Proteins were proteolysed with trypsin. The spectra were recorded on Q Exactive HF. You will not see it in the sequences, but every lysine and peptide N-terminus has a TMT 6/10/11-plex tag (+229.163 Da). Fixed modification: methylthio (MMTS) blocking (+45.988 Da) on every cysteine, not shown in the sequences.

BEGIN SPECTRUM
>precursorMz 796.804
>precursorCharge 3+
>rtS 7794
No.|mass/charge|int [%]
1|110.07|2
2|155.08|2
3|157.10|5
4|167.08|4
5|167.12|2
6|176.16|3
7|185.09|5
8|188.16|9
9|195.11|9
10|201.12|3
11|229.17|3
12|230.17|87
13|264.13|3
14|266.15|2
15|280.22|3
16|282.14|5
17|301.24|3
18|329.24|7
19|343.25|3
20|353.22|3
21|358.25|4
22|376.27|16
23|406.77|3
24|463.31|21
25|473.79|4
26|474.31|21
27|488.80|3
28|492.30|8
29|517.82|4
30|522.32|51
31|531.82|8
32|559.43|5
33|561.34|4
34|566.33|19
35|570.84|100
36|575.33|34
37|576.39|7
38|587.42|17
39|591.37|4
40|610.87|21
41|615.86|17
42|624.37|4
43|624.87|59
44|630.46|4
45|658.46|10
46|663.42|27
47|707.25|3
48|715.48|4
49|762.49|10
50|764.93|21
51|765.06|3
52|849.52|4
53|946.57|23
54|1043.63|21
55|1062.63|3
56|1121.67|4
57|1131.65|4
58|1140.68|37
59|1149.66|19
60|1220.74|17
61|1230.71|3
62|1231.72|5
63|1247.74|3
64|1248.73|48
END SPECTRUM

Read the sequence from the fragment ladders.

Precursor m/z = 796.804, charge = 3+, neutral mass = 2387.390 Da.

y ladder, starting at 19.018 for water plus a proton, read from the C-terminus:
y1 376.27: +357.25 = K(+229.16)
y2 463.31: +87.04 = S
y3 576.39: +113.08 = L/I
y4 663.42: +87.03 = S
y5 762.49: +99.07 = V
y6 849.52: +87.03 = S
y7 946.57: +97.05 = P
y8 1043.63: +97.06 = P
y9 1140.68: +97.05 = P
The whole peptide (MH+) lies 1247.72 above the last y ion, matching residues left unassigned

For the b series, read from the N-terminus and start from a proton (1.007):
b1 587.42: +586.41 = K(+229.16) with the terminal +229.16
b2 658.46: +71.04 = A
b3 715.48: +57.02 = G
b 1062.63: +347.15 = residues left unassigned
b 1149.66: +87.03 = S
b 1248.73: +99.07 = V

Combined: KAG<gap 347.15>SVPPPSVSLSK. These steps give only the mass of each gap. I and L are not distinguished.

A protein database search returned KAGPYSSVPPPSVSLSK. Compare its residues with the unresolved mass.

PYS weighs 347.148, for the gap of 347.15.
The peptide's calculated mass is 2387.403 Da.

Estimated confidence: secure
Ion assignments: 155.08 is internal GP, 157.10 is internal PS-CO, 167.08 is internal PS-H2O, 167.12 is internal PP-CO, 185.09 is internal PS, 195.11 is internal PP, 201.12 is internal SL, 230.17 is tag ion, 264.13 is internal PPS-H2O, 282.14 is internal PPS, 358.25 is b3^2, 376.27 is y1, 406.77 is b4^2, 463.31 is y2, 473.79 is y7^2, 522.32 is y8^2, 531.82 is b6^2, 559.43 is a1, 566.33 is b7-H2O^2, 570.84 is y9^2, 575.33 is b7^2, 576.39 is y3, 587.42 is b1, 615.86 is b8-H2O^2, 624.87 is b8^2, 630.46 is a2, 658.46 is b2, 663.42 is y4, 715.48 is b3, 762.49 is y5, 849.52 is y6, 946.57 is y7, 1043.63 is y8, 1062.63 is b6, 1121.67 is a7, 1131.65 is b7-H2O, 1140.68 is y9, 1149.66 is b7, 1220.74 is a8, 1230.71 is b8-H2O, 1231.72 is b8-H2O 13C, 1248.73 is b8